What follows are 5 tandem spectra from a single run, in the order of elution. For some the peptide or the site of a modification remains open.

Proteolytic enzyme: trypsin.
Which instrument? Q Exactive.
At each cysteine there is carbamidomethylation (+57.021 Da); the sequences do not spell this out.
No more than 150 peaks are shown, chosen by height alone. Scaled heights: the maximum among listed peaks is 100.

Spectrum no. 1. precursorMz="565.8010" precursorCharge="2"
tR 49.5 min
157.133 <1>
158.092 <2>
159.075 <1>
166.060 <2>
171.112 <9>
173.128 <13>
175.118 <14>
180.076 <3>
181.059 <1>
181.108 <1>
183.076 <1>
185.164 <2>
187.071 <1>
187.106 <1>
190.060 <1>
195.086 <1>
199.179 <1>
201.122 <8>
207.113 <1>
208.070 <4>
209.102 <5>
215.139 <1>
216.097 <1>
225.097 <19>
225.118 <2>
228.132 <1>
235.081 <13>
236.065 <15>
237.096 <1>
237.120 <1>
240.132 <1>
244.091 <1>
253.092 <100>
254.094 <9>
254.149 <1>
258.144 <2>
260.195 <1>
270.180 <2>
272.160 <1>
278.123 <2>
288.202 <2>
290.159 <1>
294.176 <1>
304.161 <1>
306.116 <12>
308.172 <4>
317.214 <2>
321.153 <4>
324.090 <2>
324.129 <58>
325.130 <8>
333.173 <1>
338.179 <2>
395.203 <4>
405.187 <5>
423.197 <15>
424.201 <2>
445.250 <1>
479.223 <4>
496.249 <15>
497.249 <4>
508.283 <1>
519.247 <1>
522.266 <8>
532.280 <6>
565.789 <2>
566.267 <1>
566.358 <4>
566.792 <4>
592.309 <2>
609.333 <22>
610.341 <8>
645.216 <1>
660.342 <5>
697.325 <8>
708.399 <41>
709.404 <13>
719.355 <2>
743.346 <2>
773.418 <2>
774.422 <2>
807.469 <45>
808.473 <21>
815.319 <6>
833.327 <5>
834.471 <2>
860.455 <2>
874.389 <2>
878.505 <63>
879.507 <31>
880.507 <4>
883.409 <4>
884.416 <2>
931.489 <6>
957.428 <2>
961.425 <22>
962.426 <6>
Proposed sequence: unassigned

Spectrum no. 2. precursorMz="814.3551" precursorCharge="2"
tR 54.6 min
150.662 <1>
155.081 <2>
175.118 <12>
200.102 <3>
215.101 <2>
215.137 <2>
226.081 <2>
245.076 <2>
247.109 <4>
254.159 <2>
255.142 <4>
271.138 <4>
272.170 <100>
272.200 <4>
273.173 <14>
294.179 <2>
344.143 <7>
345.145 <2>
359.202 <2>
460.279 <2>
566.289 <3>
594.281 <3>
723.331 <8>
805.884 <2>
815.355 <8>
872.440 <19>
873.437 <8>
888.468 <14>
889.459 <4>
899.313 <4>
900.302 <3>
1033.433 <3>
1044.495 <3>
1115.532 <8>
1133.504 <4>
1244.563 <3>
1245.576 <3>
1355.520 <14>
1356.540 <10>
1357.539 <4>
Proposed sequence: VDEIHEECDLDPR with an M+1 precursor (high, 99%)
Peaks accounted for:
- y1, 175.118
- b2, 215.101
- internal DE, 245.076
- y2-H2O, 254.159
- y2-NH3, 255.142
- y2, 272.170
- y2+i, 273.173
- b3, 344.143
- b3+i, 345.145
- a5, 566.289
- b5, 594.281
- b6, 723.331
- y8, 1033.433
- b11, 1355.520

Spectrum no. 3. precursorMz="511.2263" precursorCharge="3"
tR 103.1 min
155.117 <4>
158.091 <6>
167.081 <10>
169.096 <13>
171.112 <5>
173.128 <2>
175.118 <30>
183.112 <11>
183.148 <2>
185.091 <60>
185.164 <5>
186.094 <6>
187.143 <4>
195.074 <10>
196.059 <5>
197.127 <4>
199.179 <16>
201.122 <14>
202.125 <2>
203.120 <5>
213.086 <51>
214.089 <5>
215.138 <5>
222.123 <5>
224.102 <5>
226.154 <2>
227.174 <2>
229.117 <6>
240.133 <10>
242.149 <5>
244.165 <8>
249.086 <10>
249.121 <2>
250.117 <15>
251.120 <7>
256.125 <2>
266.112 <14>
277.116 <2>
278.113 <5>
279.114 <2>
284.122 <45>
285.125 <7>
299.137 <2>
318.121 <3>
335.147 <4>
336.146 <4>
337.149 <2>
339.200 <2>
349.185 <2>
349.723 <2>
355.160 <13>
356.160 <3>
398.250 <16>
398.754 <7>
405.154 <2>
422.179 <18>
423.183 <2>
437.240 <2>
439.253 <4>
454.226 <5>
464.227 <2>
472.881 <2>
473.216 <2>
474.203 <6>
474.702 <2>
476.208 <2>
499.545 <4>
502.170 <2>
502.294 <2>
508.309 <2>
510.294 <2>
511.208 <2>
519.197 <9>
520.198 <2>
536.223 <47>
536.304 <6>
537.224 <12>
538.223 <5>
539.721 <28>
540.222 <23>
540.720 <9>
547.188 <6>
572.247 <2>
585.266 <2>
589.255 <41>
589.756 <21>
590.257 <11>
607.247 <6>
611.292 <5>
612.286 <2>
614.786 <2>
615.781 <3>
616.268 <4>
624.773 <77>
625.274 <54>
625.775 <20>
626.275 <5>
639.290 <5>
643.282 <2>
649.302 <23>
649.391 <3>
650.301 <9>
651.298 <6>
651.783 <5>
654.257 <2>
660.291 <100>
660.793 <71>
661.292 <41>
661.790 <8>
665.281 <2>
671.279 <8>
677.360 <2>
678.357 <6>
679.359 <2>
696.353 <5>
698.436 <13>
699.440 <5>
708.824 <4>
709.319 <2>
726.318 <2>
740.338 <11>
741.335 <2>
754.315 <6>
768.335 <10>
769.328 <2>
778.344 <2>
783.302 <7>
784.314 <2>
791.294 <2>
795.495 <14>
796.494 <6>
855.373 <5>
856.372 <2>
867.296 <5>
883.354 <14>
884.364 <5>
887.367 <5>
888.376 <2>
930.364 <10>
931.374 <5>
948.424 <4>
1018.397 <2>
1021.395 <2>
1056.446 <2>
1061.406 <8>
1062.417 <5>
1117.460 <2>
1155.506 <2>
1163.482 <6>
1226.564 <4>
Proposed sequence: unassigned

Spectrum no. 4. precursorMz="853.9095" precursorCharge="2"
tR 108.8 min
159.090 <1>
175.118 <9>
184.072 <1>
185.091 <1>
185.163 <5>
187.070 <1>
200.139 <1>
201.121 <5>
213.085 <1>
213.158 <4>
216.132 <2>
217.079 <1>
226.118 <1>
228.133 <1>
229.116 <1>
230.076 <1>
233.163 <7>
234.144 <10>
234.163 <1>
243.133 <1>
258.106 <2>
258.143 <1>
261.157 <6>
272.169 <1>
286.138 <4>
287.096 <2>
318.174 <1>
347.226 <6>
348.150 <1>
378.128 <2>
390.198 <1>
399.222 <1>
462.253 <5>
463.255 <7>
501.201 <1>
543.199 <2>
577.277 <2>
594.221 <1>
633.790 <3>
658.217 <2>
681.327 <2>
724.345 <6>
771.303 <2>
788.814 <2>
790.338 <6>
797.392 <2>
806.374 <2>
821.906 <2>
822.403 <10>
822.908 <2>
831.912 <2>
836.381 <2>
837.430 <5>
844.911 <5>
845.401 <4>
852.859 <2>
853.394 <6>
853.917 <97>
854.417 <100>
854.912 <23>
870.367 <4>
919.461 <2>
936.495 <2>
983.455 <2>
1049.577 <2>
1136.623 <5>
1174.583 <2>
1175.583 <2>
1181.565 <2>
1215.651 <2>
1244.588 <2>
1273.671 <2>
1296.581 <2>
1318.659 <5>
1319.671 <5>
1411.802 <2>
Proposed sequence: DNGM(ox)H(ox)ALVIFDDLSK (low, 50%)
Peaks accounted for:
- y2-H2O, 216.132
- b2, 230.076
- y2, 234.144
- b3, 287.096
- y3, 347.226
- internal FDD, 378.128
- y4, 462.253
- y5, 577.277
- b6-CH4SO, 594.221
- b6, 658.217
- y6, 724.345
- b7, 771.303
- b8-CH4SO, 806.374
- precursor-CH4SO²⁺, 821.906
- y7, 837.430
- b8, 870.367
- y8-NH3, 919.461
- y8, 936.495
- b9, 983.455
- y9, 1049.577
- y11, 1273.671
- b12-CH4SO, 1296.581

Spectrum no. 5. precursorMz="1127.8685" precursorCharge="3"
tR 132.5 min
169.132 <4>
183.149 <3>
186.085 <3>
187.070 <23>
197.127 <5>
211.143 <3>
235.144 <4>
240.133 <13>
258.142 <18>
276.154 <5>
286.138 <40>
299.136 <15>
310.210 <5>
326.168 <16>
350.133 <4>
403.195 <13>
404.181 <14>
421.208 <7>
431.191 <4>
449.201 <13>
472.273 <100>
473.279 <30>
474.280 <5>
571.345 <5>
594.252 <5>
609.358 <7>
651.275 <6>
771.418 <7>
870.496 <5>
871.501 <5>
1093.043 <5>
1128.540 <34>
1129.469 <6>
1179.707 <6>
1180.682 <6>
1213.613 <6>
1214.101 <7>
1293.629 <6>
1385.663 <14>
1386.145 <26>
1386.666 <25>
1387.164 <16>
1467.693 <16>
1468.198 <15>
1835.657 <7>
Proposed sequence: EGVFYGQCSEICGINHGFM(ox)PIVVEAVPVEK (medium, 75%) or EGVFYGQCSEICGINH(ox)GFMPIVVEAVPVEK (very low, 5%) or EGVYFGQCSEICGINHGFM(ox)PIVVEAVPVEK (very low, 5%)
Peaks accounted for for the first candidate:
- internal VP-CO, 169.132
- internal PI-CO, 183.149
- internal GQ, 186.085
- b2, 187.070
- internal VP, 197.127
- internal PI, 211.143
- a3, 258.142
- y2, 276.154
- b3, 286.138
- internal PIV, 310.210
- internal PVE, 326.168
- y4, 472.273
- y4+i, 473.279
- y4+2i, 474.280
- y5, 571.345
- internal PIVVEA, 609.358
- y7, 771.418
- y8, 870.496
- y8+i, 871.501